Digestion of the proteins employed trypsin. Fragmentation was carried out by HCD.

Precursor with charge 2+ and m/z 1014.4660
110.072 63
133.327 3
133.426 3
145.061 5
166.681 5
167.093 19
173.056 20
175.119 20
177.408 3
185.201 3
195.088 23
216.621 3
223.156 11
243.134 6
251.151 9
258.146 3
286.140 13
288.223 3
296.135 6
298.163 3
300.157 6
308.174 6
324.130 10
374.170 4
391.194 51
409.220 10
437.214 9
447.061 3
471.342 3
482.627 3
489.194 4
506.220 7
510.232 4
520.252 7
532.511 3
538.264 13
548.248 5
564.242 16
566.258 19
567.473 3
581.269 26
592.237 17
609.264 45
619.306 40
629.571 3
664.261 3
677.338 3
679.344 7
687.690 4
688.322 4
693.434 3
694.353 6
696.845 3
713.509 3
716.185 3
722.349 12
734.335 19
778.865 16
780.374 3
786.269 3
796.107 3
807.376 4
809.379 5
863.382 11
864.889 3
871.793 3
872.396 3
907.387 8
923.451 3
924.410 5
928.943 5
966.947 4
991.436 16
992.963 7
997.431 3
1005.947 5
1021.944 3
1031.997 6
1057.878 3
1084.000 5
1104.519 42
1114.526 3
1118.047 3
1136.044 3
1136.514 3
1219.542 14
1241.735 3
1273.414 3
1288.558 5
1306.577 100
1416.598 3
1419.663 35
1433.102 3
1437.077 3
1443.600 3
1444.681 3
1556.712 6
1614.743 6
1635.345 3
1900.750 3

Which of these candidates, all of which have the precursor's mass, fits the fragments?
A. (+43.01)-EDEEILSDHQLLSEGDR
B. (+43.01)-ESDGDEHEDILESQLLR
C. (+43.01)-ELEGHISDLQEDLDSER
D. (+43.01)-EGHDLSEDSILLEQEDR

Answer: C

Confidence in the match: near certain, 99%
Peak labels: 110.072 -> imm H, 145.061 -> a1, 167.093 -> internal GH-CO, 173.056 -> b1, 175.119 -> y1, 195.088 -> internal GH, 223.156 -> internal HI-CO, 243.134 -> internal LE, 251.151 -> internal HI, 258.146 -> a2, 286.140 -> b2, 300.157 -> internal LEG, 308.174 -> internal GHI, 324.130 -> internal EGH, 374.170 -> y3-NH3, 391.194 -> y3, 437.214 -> internal LEGH, 489.194 -> y4-NH3, 506.220 -> y4, 581.269 -> a5, 609.264 -> b5, 619.306 -> y5, 694.353 -> a6, 722.349 -> b6, 734.335 -> y6, 778.865 -> y13++, 807.376 -> y14++, 809.379 -> b7, 863.382 -> y7, 924.410 -> b8, 991.436 -> y8, 1005.947 -> p-NH3++, 1104.519 -> y9, 1219.542 -> y10, 1288.558 -> y11-H2O, 1306.577 -> y11, 1419.663 -> y12, 1556.712 -> y13